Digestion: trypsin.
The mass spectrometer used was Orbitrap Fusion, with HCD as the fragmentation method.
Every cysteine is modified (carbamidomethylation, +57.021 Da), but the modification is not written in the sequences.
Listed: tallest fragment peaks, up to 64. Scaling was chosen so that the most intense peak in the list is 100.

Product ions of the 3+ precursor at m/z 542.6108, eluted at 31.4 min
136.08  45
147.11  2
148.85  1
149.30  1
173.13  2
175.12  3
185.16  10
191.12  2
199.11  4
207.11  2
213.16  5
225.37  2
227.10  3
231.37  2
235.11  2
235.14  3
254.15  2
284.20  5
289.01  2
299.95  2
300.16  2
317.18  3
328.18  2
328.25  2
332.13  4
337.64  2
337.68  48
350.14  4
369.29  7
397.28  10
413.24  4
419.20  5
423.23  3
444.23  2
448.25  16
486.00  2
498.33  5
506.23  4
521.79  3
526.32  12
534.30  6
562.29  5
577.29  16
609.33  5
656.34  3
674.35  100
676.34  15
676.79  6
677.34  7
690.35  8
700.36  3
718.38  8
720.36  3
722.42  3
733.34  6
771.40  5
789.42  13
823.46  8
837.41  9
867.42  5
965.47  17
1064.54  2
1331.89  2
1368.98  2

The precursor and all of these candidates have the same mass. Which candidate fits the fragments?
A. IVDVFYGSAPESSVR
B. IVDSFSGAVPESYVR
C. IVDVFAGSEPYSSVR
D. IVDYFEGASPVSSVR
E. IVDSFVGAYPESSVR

IVDSFVGAYPESSVR, option E. b and y ions matched: 7 for A, 5 for B, 7 for C, 4 for D and 14 for E.

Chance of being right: 99%
Ion assignments:
  136.08 imm Y
  175.12 y1
  185.16 a2
  199.11 PE-CO internal
  207.11 SF-CO internal
  213.16 b2
  227.10 PE internal
  235.11 SF internal
  328.18 b3
  332.13 DSF-H2O internal
  337.68 y6 2+
  350.14 DSF internal
  419.20 y7 2+
  448.25 y4
  534.30 a5
  562.29 b5
  577.29 y5
  656.34 y6-H2O
  674.35 y6
  718.38 b7
  771.40 b8-H2O
  789.42 b8
  837.41 y7
  965.47 y9
  1064.54 y10